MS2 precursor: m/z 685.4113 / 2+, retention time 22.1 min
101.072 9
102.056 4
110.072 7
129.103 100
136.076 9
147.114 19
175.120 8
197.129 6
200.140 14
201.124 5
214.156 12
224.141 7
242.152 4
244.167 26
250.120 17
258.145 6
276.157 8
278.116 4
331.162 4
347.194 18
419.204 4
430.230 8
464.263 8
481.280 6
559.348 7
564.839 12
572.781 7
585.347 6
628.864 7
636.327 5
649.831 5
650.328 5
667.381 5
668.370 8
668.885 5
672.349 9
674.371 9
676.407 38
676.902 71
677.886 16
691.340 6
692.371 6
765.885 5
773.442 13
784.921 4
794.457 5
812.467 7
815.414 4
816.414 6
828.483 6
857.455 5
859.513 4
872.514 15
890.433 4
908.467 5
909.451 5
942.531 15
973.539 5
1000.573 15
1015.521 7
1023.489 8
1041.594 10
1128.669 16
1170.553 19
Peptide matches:
1. QLKQVVDLVAEK	almost certain, 99%
Modifications: none
Chemical formula: C61H108N16O19
Monoisotopic mass: 1368.7977 Da
Error: +7.6 ppm
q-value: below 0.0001
Source protein: Ribosomal silencing factor RsfS (rsfS, A0A8S0WKI3)
Protein positions: 9-20
Organism: Acididesulfobacillus acetoxydans
Neutral mass: 1368.808 Da
Ions assigned: 101.072 [a1], 102.056 [imm E], 129.103 [y1-H2O], 147.114 [y1], 214.156 [a2], 224.141 [b2-H2O], 242.152 [b2], 258.145 [y2-H2O], 276.157 [y2], 347.194 [y3], 481.280 [b4-NH3], 559.348 [y5], 564.839 [y10^2+], 674.371 [y6], 676.407 [prec-H2O^2+], 676.902 [prec-NH3^2+], 773.442 [y7], 872.514 [y8], 1000.573 [y9], 1128.669 [y10]

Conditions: The sample was prepared from Acididesulfobacillus acetoxydans. Experimental condition: strain: DSM 29876; material: cells; medium: anoxic basal medium with glycerol and yeast extract; time: mid-exponential phase; treatment: sulfate as electron acceptor (20 mM sulfate). The digestion used trypsin. The instrument in this experiment was Orbitrap Exploris 480; ions were fragmented by HCD.